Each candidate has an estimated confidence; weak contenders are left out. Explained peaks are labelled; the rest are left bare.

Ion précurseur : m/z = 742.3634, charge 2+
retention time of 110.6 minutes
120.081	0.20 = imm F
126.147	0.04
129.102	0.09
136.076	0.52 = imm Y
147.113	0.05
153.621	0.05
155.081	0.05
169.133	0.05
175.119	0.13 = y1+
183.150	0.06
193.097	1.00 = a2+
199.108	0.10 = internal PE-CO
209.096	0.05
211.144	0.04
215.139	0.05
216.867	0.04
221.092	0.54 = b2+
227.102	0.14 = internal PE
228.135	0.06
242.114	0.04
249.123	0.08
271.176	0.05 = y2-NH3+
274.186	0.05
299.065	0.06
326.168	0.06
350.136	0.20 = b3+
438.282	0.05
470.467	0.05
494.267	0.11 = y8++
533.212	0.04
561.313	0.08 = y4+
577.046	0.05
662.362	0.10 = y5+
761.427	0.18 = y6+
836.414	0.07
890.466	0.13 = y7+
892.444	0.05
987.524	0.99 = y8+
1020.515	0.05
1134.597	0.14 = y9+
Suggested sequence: GYEFPEVTSWIR
ID confidence: secure, 99%
Modifications: none
Elemental formula: C70H98N16O20
Precursor error: -1.4 ppm
Share of listed intensity explained: 78%
Cleavages seen: 8 of 11
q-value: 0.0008
Observed mass: 1482.712 Da
Order not fixed by the main ion series: G1-Y2, S9-I11

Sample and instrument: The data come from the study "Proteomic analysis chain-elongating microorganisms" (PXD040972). Experimental condition: organism: Clostridium kluyveri-dominated enrichment culture; material: cell pellet; medium: mineral medium. Cleavage enzyme: trypsin. Spectra from Q Exactive, fragmentation method HCD.